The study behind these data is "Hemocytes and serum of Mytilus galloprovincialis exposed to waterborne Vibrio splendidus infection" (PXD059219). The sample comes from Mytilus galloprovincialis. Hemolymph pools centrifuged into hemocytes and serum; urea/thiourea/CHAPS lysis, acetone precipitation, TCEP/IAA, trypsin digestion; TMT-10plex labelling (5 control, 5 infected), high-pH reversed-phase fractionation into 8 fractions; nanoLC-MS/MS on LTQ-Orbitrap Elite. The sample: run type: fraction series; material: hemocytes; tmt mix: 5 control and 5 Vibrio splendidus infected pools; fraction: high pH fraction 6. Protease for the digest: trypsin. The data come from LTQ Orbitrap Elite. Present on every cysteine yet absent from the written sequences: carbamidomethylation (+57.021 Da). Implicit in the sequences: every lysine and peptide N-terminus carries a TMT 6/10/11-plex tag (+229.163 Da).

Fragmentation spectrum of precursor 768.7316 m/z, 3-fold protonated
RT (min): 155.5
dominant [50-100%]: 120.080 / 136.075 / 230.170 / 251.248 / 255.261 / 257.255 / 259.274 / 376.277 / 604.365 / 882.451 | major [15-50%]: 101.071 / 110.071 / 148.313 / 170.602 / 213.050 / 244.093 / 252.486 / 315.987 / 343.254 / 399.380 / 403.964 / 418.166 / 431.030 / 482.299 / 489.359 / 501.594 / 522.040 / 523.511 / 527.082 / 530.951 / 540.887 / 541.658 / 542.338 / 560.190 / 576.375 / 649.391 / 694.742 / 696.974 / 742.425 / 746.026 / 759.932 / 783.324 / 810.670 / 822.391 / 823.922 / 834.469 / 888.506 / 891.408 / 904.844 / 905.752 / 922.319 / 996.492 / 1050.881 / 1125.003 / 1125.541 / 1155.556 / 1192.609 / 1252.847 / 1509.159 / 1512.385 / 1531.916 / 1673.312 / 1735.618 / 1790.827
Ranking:
1) INFYDNELMTANCIK (confidence 99%)
Calculated mass: 2303.1696 Da
Mass error: +1.5 ppm
Matched intensity: 31%
Protein match: Transforming growth factor-beta-induced protein (MGAL_10B071309, A0A8B6C1U1)
Residues: 300-314
Order not fixed by the main ion series: N2-F3, Y4-D5, L8-T10, A11-N12
Peak labels: 120.080 -> F immonium, 136.075 -> Y immonium, 230.170 -> intact tag, 343.254 -> b1, 376.277 -> y1, 489.359 -> y2, 576.375 -> a3, 604.365 -> b3, 649.391 -> y3, 834.469 -> y5, 882.451 -> b5, 996.492 -> b6, 1125.541 -> b7